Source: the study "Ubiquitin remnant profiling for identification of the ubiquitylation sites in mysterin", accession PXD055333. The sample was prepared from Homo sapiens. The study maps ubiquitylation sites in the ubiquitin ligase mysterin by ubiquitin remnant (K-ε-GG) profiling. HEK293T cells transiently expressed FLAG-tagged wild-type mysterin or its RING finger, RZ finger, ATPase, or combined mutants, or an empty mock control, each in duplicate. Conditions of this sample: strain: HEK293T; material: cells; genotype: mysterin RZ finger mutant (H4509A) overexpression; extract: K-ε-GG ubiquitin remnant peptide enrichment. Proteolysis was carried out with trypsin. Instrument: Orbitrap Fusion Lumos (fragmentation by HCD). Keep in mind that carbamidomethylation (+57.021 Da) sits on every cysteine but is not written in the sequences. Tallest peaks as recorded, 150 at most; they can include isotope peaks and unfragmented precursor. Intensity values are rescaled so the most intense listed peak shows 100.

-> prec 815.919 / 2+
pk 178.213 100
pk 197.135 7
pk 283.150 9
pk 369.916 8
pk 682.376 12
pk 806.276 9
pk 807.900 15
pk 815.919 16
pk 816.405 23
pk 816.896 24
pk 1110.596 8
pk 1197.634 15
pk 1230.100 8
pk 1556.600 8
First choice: AFSQSSDLIK(gg)HQR
Confidence: 90%
PTMs: a diglycine remnant of ubiquitin on K10 | Molecular formula: C69H111N23O23 | Explained intensity: 19% | Cleavages seen: 3 of 12 | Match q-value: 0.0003 | Protein: Zinc finger protein 768 (ZNF768, Q9H5H4) | Species: Homo sapiens
Peak identities:
* 682.376 = y4
* 1110.596 = y8
* 1197.634 = y9 +S
* 815.919 = precursor^2